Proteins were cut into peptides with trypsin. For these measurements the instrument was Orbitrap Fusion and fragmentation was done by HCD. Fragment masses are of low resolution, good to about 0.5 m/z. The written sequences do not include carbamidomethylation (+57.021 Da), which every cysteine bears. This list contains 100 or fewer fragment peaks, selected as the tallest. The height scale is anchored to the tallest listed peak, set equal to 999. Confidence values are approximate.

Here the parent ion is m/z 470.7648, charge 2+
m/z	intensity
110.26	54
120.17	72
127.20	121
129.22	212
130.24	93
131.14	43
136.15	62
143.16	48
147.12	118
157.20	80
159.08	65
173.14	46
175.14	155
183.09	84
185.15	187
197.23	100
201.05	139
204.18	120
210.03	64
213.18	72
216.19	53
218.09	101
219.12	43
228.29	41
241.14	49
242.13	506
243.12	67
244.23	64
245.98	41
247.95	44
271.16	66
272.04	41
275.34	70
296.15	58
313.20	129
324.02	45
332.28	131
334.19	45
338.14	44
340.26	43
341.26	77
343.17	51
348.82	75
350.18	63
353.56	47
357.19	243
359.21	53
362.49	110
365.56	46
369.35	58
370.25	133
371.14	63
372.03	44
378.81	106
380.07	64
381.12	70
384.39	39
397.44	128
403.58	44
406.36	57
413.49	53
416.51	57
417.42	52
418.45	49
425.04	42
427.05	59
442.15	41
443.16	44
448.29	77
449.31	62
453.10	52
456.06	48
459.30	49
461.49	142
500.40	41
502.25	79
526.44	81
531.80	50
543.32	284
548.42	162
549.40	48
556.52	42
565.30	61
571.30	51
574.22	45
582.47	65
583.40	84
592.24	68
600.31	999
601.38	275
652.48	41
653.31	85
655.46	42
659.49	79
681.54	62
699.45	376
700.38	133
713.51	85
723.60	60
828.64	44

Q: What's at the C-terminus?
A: K = lysine.

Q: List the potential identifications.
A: AGLVGPNGAGK (very high)

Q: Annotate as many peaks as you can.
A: 147.12 = y1; 204.18 = y2; 332.28 = y4; 543.32 = y6; 600.31 = y7; 699.45 = y8; 242.13 = b3; 341.26 = b4; 313.20 = a4; 370.25 = a5; 129.22 = b2 or y1-H2O; 601.38 = y7+i; 700.38 = y8+i

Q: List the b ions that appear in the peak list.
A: b3 and b4.